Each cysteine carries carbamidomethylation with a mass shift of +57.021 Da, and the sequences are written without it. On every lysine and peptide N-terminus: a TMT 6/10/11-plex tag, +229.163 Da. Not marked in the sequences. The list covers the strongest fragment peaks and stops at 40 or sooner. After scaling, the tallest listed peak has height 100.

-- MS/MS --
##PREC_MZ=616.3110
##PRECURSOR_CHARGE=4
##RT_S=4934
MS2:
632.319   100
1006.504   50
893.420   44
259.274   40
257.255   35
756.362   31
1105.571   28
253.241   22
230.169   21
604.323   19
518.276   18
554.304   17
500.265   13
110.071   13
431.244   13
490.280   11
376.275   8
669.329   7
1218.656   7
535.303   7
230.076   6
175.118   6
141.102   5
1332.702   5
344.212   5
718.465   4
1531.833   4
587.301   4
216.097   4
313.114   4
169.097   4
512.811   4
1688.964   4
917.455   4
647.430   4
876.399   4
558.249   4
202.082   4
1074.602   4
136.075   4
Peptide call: GGSSNPANDTNLVLHSDIHER [very strong]
PTMs: only the fixed ones; Elemental formula: C99[13C]4H165N32[15N]O37; Precursor mass error: +0.0 ppm; Bond coverage: 13 of 20; From protein: Alpha-D-galactose-binding lectin (B3EWR1); Neutral mass: 2461.215 Da; Stretches of unproven order: G1-G2, P6-T10, I18-E20
Peak labels: 175.118 = y1 | 554.304 = y4 | 669.329 = y5 | 756.362 = y6 | 893.420 = y7 | 1006.504 = y8 | 1105.571 = y9 | 1218.656 = y10 | 1332.702 = y11 | 344.212 = b2 | 431.244 = b3 | 518.276 = b4 | 632.319 = b5 | 876.399 = y7-NH3 | 500.265 = b4-H2O | 490.280 = a4 | 604.323 = a5 | 141.102 = int PA-CO | 169.097 = int PA | 202.082 = int SN | 216.097 = int TN | 230.076 = int ND | 110.071 = Imm-H | 230.169 = intact tag

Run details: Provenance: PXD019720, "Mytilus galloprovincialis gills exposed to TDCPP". The sample comes from Mytilus galloprovincialis. Sample details: run type: fraction series; material: gills; mixed conditions: control, solvent control (acetone) and TDCPP 10 µg/L at 7 and 28 days; extract: high pH reversed-phase peptide fraction; fraction: fraction 4. enzyme=trypsin. Mass spectrometer: LTQ Orbitrap Elite.